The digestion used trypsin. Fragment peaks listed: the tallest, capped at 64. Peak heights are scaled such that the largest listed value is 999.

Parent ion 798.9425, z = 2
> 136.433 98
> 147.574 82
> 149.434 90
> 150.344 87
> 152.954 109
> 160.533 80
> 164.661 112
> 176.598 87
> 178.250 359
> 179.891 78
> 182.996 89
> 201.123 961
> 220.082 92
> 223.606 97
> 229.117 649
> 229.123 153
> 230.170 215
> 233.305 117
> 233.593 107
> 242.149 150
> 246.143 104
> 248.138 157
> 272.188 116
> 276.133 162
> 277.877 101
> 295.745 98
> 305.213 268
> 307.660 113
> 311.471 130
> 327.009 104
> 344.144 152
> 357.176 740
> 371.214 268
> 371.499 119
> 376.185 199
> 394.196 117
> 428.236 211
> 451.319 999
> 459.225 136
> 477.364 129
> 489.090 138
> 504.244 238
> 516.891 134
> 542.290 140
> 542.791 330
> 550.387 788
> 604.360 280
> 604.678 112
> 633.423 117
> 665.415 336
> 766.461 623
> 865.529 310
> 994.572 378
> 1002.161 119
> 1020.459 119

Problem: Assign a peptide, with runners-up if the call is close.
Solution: DLQFVEVTDVK[TMTpro] 99%

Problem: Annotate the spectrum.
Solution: 201.123 a2; 229.117 b2; 242.149 internal LQ; 248.138 internal QF-CO; 276.133 internal QF; 305.213 whole tag; 357.176 b3; 376.185 internal FVE; 451.319 y1; 504.244 b4; 550.387 y2; 665.415 y3; 766.461 y4; 865.529 y5; 994.572 y6

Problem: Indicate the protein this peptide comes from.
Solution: Fibronectin (FN1, P02751), residues 912 to 922.

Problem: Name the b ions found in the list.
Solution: b2, b3 and b4.

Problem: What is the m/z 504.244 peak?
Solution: m/z 504.244 is b4: the first 4 residues (DLQF), charge 1+.

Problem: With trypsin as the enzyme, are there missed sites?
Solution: Zero.